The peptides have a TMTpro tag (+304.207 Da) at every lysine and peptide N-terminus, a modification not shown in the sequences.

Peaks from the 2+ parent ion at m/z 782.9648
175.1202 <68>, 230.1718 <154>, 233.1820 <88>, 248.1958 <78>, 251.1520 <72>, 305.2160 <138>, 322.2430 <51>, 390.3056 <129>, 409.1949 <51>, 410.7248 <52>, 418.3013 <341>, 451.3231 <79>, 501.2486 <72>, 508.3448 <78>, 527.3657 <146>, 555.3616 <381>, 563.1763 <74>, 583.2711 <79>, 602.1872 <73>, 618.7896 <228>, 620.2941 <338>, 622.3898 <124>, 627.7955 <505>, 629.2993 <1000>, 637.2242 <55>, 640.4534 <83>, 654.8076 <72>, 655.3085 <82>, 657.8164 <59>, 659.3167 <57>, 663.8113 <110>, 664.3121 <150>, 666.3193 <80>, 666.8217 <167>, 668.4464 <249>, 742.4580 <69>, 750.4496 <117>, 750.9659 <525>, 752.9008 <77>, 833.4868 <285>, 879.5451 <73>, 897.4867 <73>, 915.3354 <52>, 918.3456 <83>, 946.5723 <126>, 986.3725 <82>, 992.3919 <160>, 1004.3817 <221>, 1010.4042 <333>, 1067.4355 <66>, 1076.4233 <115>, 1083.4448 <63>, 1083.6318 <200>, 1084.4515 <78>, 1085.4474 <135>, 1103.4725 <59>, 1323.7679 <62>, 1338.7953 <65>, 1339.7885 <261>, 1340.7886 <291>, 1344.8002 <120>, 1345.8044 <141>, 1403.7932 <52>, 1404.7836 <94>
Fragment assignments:
* 451.3231 = y1 +K
* 508.3448 = y2 +G
* 622.3898 = y3 +N
* 750.4496 = y4 +Q
* 897.4867 = y5 +M[Oxidation]
* 418.3013 = b1 +I
* 555.3616 = b2 +H
* 668.4464 = b3 +L
* 833.4868 = y5-CH4SO
* 946.5723 = y6-CH4SO
* 1083.6318 = y7-CH4SO
* 879.5451 = b5-CH4SO
* 390.3056 = a1
* 527.3657 = a2
* 640.4534 = a3
* 750.9659 = parent-CH4SO²⁺
* 305.2160 = intact tag
Putative IDs: {"IHLM[Oxidation]QNGK": 0.99}
Mods: oxidation on M4
Elemental formula: C56[13C]14H119N15[15N]4O18S
Calculated mass: 1563.9052 Da
Error: +6.3 ppm
Explained intensity: 33%
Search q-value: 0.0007
Neutral mass: 1563.915 Da
Residues the ladder does not order: none

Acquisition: The analysed material came from Mus musculus. Sample details: run type: fraction series; material: hippocampus; fraction: 7. The protease here was trypsin. MS2 spectra: HCD, acquired on Orbitrap Exploris 480.